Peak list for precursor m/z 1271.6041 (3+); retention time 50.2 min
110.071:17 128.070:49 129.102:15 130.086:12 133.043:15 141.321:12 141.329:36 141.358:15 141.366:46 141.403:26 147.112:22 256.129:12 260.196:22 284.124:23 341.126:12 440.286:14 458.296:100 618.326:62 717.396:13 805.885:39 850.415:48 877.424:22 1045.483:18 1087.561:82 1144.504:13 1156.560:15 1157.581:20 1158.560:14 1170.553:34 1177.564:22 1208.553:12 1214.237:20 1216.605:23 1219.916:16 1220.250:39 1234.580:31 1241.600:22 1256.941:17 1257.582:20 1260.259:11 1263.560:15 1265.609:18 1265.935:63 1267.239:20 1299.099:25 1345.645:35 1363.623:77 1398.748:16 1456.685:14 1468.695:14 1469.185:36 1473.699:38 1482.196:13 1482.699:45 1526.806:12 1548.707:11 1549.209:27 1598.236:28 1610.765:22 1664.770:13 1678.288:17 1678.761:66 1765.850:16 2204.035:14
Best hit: PQS(fo)PQQRPPLLQQC(cam)C(cam)NELHQEEPLC(cam)VC(cam)PTLK
Conf.: likely
Other contenders: (fo)-PQSPQQRPPLLQQC(cam)C(cam)NELHQEEPLC(cam)VC(cam)PTLK - long shot
The fragments leave the site open.
Neutral mass: 3811.790 Da
Fragment ions, assuming the first: Imm-H at 110.07 | y1-H2O at 129.10 | y1-NH3 at 130.09 | Imm-C(cam) at 133.04 | y1 at 147.11 | y2 at 260.20 | y4-H2O at 440.29 | y4 at 458.30 | y5 at 618.33 | y6 at 717.40 | y13 2+ at 805.89 | b7 at 850.42 | y7 at 877.42 | b17 2+ at 1045.48 | y9 at 1087.56 | b19 2+ at 1170.55 | y10 at 1216.61 | b20 2+ at 1234.58 | p-H2O 3+ at 1265.61 | p-NH3 3+ at 1265.94 | b21 2+ at 1299.10 | y11 at 1345.65 | b22 2+ at 1363.62 | b12 at 1398.75 | y12-NH3 at 1456.69 | b24 2+ at 1468.70 | b24 2+ isotope at 1469.19 | y12 at 1473.70 | y24 2+ at 1482.20 | y24 2+ isotope at 1482.70 | b13 at 1526.81 | b25 2+ at 1548.71 | b25 2+ isotope at 1549.21 | b26 2+ at 1598.24 | y13 at 1610.77

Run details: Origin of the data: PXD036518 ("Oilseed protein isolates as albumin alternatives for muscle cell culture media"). Sample conditions: organism: Brassica napus; material: rapeseed protein isolate; extract: alkaline extraction, acid precipitation, soluble at pH 7.2, ultrafiltration 3 kDa. The proteins underwent trypsin digestion. How were the spectra acquired? On Orbitrap Exploris 480, using HCD.